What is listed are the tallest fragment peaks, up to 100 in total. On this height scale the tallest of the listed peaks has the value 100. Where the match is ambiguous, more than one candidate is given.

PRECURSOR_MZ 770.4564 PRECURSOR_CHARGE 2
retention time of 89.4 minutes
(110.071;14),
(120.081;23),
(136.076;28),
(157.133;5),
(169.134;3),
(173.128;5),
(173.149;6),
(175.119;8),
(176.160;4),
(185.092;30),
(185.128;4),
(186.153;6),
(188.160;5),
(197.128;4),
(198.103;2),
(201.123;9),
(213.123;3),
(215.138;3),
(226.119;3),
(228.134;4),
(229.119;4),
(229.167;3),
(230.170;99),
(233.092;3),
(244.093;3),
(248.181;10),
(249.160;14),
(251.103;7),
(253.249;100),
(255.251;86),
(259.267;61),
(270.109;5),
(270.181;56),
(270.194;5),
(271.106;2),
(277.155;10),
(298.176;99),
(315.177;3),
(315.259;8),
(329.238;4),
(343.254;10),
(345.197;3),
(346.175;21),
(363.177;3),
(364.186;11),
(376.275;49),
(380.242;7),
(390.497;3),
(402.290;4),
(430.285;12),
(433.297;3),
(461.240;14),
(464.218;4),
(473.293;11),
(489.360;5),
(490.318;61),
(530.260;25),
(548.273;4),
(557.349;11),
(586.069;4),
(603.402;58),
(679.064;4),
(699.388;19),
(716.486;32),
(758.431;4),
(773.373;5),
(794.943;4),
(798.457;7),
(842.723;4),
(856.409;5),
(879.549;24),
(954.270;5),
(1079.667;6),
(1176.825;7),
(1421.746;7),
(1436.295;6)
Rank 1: [Acetyl]-AAIYSLYIINK[TMT6plex]
Confidence in the match: secure, 99%
Formula: C71[13C]4H119N14[15N]O19; Calculated mass: 1538.8911 Da; Intensity explained: 57%; Backbone bonds with an ion: 9 of 10; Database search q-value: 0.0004; Species: Pisum sativum; Precursor neutral mass: 1538.898 Da; Residues the ladder does not order: A1-A2
Peak identities: 136.076 is imm. Y; 157.133 is internal-AI-28; 173.128 is internal-SL-28; 185.092 is b2; 185.128 is internal-AI; 201.123 is internal-SL; 228.134 is internal-IN; 230.170 is cleaved tag; 233.092 is internal-YS-18; 249.160 is internal-IY-28; 251.103 is internal-YS; 270.181 is a3; 277.155 is internal-IY; 298.176 is b3; 346.175 is internal-IYS-18; 364.186 is internal-IYS; 376.275 is y1; 461.240 is b4; 473.293 is y2-17; 490.318 is y2; 530.260 is b5-18; 548.273 is b5; 603.402 is y3; 716.486 is y4; 879.549 is y5; 1079.667 is y7

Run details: This sample is of Lathyrus oleraceus subsp. oleraceus origin. Yellow pea seeds were treated with radio frequency processing and the protein isolate was analysed by TMT-labelled global proteomics. Runs are fractions of two TMT plexes; the mixed conditions are labelled within each run. Recorded for this sample: material: seed protein isolate. Peptides were generated by digestion with trypsin. Spectra from Q Exactive.